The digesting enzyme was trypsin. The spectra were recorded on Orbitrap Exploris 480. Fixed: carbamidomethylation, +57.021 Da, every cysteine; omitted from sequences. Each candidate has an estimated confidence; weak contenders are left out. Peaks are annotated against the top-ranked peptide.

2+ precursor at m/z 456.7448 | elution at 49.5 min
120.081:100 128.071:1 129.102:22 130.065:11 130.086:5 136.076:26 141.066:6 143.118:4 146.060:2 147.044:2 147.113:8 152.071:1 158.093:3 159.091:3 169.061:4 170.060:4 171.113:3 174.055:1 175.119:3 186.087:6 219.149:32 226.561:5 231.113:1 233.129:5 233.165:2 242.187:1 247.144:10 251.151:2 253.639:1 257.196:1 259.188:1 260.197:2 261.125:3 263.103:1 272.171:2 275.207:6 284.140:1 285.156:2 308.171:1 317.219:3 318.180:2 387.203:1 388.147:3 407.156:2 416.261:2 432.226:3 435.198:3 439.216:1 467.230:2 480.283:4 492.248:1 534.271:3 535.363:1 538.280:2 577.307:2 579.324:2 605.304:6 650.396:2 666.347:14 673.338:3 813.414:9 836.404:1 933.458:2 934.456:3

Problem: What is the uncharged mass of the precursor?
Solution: Evaluating 2 × (m/z − 1.00728) gives 911.475 Da.

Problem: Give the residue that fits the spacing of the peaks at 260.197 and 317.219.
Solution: That is a gap of 57.022, so it matches glycine (G) (residue mass 57.021).

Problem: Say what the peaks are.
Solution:
- 147.113: y1+
- 260.197: y2+
- 317.219: y3+
- 480.283: y4+
- 666.347: y6+
- 813.414: y7+
- 247.144: b2+
- 129.102: y1-H2O+
- 130.086: y1-NH3+
- 242.187: y2-H2O+
- 219.149: a2+
- 143.118: int GL-CO
- 171.113: int GL
- 407.156: int GEYG
- 120.081: imm F
- 136.076: imm Y

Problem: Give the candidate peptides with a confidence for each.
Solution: VFGEYGLK
Probability correct: 99%